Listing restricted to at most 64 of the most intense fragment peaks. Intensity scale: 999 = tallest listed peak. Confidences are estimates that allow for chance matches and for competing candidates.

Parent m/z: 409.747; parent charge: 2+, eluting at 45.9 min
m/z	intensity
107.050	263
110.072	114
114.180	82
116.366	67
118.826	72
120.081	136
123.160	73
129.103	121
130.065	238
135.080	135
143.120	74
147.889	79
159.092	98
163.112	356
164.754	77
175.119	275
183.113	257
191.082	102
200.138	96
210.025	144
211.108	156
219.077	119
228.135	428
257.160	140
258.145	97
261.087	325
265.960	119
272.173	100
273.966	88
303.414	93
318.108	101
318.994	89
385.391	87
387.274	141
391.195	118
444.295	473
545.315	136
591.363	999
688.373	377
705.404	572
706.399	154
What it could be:
1. LNFGLVR	99%
Monoisotopic mass: 817.4810 Da | Bonds covered: 6 of 6 | Observed mass: 817.479 Da
Fragment matches:
  120.081 imm(F)
  175.119 y1
  200.138 a2
  211.108 b2-NH3
  228.135 b2
  257.160 y2-NH3
  387.274 y3
  444.295 y4
  545.315 b5
  591.363 y5
  688.373 y6-NH3
  705.404 y6

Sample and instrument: enzyme=trypsin. The peptide ions were fragmented by HCD; the mass spectrometer was Q Exactive.